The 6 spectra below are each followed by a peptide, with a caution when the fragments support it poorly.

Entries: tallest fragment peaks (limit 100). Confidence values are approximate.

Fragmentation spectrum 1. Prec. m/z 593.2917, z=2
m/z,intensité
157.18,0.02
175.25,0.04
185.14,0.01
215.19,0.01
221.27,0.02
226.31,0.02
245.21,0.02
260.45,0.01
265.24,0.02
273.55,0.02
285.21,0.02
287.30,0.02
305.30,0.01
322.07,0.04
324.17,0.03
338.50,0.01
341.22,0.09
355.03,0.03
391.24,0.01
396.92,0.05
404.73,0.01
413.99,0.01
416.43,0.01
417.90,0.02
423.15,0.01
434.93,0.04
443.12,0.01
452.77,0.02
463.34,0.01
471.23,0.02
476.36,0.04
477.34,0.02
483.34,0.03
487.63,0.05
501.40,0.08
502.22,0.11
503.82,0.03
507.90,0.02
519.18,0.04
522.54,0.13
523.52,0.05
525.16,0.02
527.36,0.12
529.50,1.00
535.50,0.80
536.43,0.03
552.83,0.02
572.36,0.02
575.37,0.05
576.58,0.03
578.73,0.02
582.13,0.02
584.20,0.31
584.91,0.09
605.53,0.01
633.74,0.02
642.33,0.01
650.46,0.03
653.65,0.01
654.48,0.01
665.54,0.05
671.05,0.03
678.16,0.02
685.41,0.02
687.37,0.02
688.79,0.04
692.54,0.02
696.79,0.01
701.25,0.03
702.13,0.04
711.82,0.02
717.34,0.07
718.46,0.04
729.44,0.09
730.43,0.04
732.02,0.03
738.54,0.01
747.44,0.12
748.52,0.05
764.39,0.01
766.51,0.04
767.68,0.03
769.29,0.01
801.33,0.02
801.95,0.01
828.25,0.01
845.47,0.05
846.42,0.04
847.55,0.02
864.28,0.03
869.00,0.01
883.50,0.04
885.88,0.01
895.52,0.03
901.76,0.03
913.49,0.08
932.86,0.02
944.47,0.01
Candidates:
1. LARPSS(+79.97)ATFR	65%
2. LARPS(+79.97)SATFR	25%
3. LARPSSAT(+79.97)FR	10%
The site of the modification is ambiguous.
Ion assignments (top candidate): 175.25: y1, 845.47: y7, 341.22: b3, 692.54: b6, 476.36: y4-18, 650.46: y6-98, 747.44: y7-98, 324.17: b3-17, 665.54: b7-98, 766.51: b8-98, 913.49: b9-98, 584.20: prec-18(2+), 477.34: y4-18 iso1

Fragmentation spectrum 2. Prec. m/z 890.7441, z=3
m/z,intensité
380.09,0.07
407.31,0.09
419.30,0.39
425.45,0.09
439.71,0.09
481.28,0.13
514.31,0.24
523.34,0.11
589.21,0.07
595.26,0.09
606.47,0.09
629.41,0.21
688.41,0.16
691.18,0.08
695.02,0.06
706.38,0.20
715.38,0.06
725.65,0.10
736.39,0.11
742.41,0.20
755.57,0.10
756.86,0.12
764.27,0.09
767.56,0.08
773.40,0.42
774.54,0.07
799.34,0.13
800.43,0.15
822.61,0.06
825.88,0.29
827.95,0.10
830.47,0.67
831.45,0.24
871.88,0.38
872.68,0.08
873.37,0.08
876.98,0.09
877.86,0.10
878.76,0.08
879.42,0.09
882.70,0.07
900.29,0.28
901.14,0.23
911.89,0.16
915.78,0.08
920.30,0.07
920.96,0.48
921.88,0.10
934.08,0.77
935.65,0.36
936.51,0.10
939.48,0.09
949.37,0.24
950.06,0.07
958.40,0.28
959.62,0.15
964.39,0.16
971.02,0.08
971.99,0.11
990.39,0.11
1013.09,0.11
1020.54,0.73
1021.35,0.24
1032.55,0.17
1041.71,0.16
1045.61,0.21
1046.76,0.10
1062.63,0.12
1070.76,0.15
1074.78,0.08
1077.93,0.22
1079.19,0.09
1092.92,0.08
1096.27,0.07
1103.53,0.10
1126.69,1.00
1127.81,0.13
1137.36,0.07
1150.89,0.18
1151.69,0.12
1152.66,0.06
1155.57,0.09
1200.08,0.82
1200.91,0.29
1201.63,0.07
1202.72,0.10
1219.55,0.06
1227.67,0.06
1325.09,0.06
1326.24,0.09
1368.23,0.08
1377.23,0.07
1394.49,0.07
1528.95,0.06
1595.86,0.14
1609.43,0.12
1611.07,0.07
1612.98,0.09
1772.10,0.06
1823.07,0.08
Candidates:
1. T(+79.97)PSDPLLS(+79.97)PSGLSGGVSGAGPSGLFPR	50%
2. TPS(+79.97)DPLLS(+79.97)PSGLSGGVSGAGPSGLFPR	30%
3. T(+79.97)PSDPLLSPS(+79.97)GLSGGVSGAGPSGLFPR	10%
The site of the modification is ambiguous.
Ion assignments (top candidate): 419.30: y3, 589.21: y5, 773.40: y7, 830.47: y8, 958.40: y10, 1045.61: y11, 523.34: y11(2+), 1201.63: y13, 934.08: y20(2+), 990.39: y21(2+), 481.28: b4, 691.18: b6, 1155.57: b10, 920.96: b19(2+), 1041.71: b22(2+), 1126.69: b24(2+), 1200.08: b25(2+), 514.31: y4-18, 706.38: b7-98, 873.37: b8-98, 1137.36: b10-18, 1227.67: b12-98, 1394.49: b13-18, 871.88: b19-98(2+), 911.89: b19-18(2+), 1032.55: b22-18(2+), 764.27: b16-98(2+) or b15(2+), 949.37: b20(2+) or b21-98(2+), 774.54: y7 iso1, 831.45: y8 iso1, 1046.76: y11 iso1

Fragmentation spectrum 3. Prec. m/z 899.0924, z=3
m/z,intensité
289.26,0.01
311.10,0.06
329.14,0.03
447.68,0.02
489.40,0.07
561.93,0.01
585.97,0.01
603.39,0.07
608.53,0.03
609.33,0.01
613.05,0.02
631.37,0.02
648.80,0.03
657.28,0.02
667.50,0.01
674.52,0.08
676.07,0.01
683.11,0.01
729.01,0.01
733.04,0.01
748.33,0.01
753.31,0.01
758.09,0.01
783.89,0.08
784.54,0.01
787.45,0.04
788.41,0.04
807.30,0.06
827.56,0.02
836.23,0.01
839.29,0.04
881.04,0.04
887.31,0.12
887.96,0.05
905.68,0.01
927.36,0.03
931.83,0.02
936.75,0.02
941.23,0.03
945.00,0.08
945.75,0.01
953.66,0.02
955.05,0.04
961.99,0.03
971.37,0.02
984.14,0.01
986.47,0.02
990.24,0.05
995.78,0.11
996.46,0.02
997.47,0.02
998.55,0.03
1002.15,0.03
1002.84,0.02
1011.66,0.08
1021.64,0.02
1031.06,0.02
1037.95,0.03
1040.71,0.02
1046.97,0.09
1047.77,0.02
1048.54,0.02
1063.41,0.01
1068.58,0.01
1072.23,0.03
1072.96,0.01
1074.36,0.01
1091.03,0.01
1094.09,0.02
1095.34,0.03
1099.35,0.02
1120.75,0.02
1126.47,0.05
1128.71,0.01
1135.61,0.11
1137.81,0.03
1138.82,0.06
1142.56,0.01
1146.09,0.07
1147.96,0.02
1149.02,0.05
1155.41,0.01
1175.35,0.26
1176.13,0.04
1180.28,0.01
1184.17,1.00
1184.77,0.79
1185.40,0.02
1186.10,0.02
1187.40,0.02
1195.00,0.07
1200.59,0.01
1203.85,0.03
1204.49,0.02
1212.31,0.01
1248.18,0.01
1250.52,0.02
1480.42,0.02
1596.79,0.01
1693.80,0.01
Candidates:
1. (+42.01)-ASQPSIT(+79.97)AEQIDALM(+15.99)DVLANSINR	70%
2. (+42.01)-ASQPS(+79.97)ITAEQIDALM(+15.99)DVLANSINR	25%
The site of the modification is ambiguous.
Ion assignments (top candidate): 489.40: y4, 603.39: y5, 674.52: y6, 787.45: y7, 945.00: y17(2+), 1184.17: y21(2+), 329.14: b3, 807.30: b7, 955.05: b17(2+), 1011.66: b18(2+), 1046.97: b19(2+), 1175.35: y21-18(2+), 608.53: b6-18, 1095.34: b20-18(2+), 1138.82: b21-18(2+), 1135.61: b10 or y20(2+), 609.33: b6-18 iso1

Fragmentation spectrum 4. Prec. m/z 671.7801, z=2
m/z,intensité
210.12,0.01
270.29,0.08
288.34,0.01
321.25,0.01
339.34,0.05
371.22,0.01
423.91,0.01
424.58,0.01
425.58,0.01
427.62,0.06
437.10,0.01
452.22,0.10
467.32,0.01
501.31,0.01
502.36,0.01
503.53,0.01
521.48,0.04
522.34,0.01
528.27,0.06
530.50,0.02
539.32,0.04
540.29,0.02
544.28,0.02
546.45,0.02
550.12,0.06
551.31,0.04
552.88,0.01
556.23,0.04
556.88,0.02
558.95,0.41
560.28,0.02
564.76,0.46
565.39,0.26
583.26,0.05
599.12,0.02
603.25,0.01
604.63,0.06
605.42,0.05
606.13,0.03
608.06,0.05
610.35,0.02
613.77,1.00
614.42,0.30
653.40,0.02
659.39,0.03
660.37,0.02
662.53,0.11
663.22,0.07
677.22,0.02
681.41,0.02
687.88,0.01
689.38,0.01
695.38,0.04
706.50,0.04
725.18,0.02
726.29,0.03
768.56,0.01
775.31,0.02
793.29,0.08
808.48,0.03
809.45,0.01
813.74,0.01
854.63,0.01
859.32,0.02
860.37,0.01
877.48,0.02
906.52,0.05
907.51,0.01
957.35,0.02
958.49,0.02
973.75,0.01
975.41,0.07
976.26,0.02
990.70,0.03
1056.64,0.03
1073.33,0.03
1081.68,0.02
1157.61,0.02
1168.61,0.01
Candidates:
1. RLS(+79.97)ISS(+79.97)NYSR	70%
2. RLS(+79.97)ISSNYS(+79.97)R	15%
3. RLS(+79.97)IS(+79.97)SNYSR	10%
The site of the modification is ambiguous.
Ion assignments (top candidate): 793.29: y6, 906.52: y7, 1073.33: y8, 270.29: b2, 695.38: y6-98, 808.48: y7-98, 975.41: y8-98, 339.34: b3-98, 452.22: b4-98, 662.53: prec-18(2+), 809.45: y7-98 iso1, 907.51: y7 iso1, 976.26: y8-98 iso1

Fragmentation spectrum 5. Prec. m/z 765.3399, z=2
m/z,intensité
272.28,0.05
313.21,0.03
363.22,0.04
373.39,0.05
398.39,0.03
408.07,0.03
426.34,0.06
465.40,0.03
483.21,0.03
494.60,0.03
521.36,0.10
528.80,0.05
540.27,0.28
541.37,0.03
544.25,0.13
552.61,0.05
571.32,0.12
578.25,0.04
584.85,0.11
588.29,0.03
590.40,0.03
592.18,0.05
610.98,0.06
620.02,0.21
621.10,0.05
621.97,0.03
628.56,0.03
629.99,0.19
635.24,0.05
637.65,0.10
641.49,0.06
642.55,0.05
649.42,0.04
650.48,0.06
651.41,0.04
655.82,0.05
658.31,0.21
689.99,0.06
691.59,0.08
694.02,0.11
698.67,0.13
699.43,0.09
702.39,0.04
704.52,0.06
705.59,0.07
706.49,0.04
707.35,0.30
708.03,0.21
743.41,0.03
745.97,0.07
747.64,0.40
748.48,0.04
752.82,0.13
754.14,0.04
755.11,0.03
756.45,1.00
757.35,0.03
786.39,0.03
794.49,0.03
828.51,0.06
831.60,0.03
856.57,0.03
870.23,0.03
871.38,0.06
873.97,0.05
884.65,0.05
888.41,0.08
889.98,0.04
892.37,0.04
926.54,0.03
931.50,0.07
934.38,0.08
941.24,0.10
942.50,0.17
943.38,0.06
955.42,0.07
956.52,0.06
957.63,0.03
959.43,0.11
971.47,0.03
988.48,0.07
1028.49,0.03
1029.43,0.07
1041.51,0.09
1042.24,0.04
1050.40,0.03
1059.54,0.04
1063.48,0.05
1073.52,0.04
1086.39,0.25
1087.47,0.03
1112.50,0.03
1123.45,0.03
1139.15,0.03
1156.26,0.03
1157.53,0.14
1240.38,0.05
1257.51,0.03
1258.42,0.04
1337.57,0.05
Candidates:
1. SALTAGSNWAS(+79.97)QTR	65%
2. SALTAGSNWASQT(+79.97)R	35%
The site of the modification is ambiguous.
Ion assignments (top candidate): 571.32: y4, 828.51: y6, 1029.43: y8, 1086.39: y9, 1157.53: y10, 629.99: y11(2+), 272.28: b3, 373.39: b4, 588.29: b7, 702.39: b8, 888.41: b9, 959.43: b10, 544.25: y5-98, 988.48: y9-98, 1059.54: y10-98, 637.65: y12-98(2+), 426.34: b5-18, 483.21: b6-18, 871.38: b9-17, 1028.49: b11-98, 1257.51: b13-98, 1337.57: b13-18, 942.50: y7 or b10-17, 756.45: prec-18(2+), 1087.47: y9 iso1

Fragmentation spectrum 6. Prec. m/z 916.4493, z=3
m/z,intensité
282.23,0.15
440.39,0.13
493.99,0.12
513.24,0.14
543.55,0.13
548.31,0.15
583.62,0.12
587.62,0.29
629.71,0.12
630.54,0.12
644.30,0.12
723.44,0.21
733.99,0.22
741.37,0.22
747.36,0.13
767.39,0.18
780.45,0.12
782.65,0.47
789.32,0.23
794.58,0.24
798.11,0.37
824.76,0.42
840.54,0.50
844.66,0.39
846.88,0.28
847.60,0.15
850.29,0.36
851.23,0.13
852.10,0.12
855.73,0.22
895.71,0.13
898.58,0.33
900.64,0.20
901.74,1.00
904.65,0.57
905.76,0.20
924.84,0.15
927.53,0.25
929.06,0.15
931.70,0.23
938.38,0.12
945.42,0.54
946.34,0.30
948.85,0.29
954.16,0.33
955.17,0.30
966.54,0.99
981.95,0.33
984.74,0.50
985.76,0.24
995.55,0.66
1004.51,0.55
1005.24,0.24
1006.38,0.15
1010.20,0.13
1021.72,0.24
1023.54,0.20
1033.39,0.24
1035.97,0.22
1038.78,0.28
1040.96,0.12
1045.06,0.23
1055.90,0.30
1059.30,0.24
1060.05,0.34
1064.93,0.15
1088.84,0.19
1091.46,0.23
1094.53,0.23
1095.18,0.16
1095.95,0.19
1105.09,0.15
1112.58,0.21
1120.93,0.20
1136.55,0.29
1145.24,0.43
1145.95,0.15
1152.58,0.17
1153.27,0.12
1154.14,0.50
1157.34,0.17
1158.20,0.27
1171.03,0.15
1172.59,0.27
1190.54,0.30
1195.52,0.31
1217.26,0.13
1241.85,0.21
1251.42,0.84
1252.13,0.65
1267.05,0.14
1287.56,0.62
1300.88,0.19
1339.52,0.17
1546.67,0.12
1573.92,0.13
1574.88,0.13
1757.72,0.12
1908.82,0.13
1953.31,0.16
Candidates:
1. GAALLSEVGGGDS(+79.97)GGGAGAAGAGSPISLALAR	90%
PTMs: phosphorylation on S13
Theoretical neutral mass: 2746.3287 Da
Error: -1.0 ppm
Matched intensity: 31%
Order taken from the database: G1-S6, E7-V8, G9-G18, P25-I26, L28-A29, L30-A31
Ion assignments: 543.55: y5, 630.54: y6, 840.54: y8, 927.53: y9, 984.74: y10, 1112.58: y12, 513.24: b6, 741.37: b8, 747.36: b18(2+), 782.65: b19(2+), 846.88: b21(2+), 1059.30: b26(2+), 1195.52: b29(2+), 1287.56: b31(2+), 1908.82: y24-98, 723.44: b8-18, 780.45: b9-18, 733.99: b19-98(2+), 945.42: b24-18(2+), 1145.95: b29-98(2+), 798.11: b21-98(2+) or b9, 954.16: b25-98(2+) or b24(2+), 966.54: y23-18(2+) or y10-18, 1251.42: b14 or b30(2+), 985.76: y10 iso1

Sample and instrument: The study asks which phosphorylation events depend on the kinase TAR1 in Chlamydomonas reinhardtii under photoautotrophic nitrogen-deficient conditions with air containing 5% CO2. Wild type, the tar1-1 mutant and a third line (C1, probably a complemented line) were sampled at 0, 0.5 and 6 h, with four replicates each, for phosphoproteomics. Digest: trypsin. Instrument of acquisition: LTQ Orbitrap. Expect fragment mass errors of up to 0.5 m/z.